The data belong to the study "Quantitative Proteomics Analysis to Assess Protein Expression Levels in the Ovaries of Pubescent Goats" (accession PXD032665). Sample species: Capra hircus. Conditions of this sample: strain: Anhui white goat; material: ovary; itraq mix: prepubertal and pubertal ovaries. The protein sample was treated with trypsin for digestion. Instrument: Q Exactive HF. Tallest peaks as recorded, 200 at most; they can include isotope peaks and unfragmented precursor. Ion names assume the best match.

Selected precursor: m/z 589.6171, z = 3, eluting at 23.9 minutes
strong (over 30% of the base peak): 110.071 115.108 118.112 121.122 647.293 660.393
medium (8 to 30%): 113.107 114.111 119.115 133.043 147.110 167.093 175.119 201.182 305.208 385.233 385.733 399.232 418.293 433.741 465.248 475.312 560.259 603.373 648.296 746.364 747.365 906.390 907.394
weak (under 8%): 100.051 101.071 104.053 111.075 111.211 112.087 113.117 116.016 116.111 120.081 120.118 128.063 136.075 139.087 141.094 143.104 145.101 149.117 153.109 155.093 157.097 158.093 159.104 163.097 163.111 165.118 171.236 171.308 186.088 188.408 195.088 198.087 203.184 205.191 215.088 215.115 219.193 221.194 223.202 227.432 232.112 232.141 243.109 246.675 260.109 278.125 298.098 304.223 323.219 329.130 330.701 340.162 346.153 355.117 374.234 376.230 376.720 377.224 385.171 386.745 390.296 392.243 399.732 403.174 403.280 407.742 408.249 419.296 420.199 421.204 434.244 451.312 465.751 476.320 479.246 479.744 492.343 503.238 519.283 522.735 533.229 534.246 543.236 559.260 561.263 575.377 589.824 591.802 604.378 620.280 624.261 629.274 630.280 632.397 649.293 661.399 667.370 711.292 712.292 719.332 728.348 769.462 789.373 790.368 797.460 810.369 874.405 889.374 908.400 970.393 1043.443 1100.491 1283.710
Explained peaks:
y1 +R 175.12
y2 +G 232.14
y4 +GM 420.20
y6 +GM(ox) 624.26
y7 +S 711.29
y8 +V 810.37
y9 +C(cam) 970.39
b1 +(itraq8)-I 418.29
b2 +G 475.31
b3 +Q 603.37
b4 +G 660.39
b5 +H 797.46
b5^2 399.23
b6^2 +C(cam) 479.25
y1-NH3 158.09
y2-NH3 215.12
y3-NH3 346.15
y4-NH3 403.17
y5-CH4SO 503.24
y6-CH4SO 560.26
y7-CH4SO 647.29
y8-CH4SO 746.36
y9-CH4SO 906.39
b9-H2O^2 591.80
a1 390.30
a3 575.38
a5 769.46
int GH-CO 167.09
int GQ 186.09
int GH 195.09
int GQG 243.11
int HC(cam) 298.10
int GHC(cam) 355.12
imm Q 101.07
imm M 104.05
imm H 110.07
imm R-NH3 112.09
imm C(cam) 133.04
reporter 113.11
reporter 113.12
reporter 114.11
reporter 115.11
reporter 116.11
reporter 118.11
reporter 119.12
reporter 120.12
reporter 121.12
imm H 13C 111.08
b5^2 13C 399.73
b1 13C 419.30
y4 13C 421.20
b2 13C 476.32
b6^2 13C 479.74
y6-CH4SO 13C 561.26
b3 13C 604.38
y7-CH4SO 13C 648.30
b4 13C 661.40
y7 13C 712.29
y8-CH4SO 13C 747.37
y9-CH4SO 13C 907.39
y9-CH4SO 13C2 908.40
Candidates: {"(itraq8)-IGQGHC(cam)VSGM(ox)GMGR": "99%"}
Precursor mass error: -1.9 ppm | Backbone bonds with an ion: 11 of 13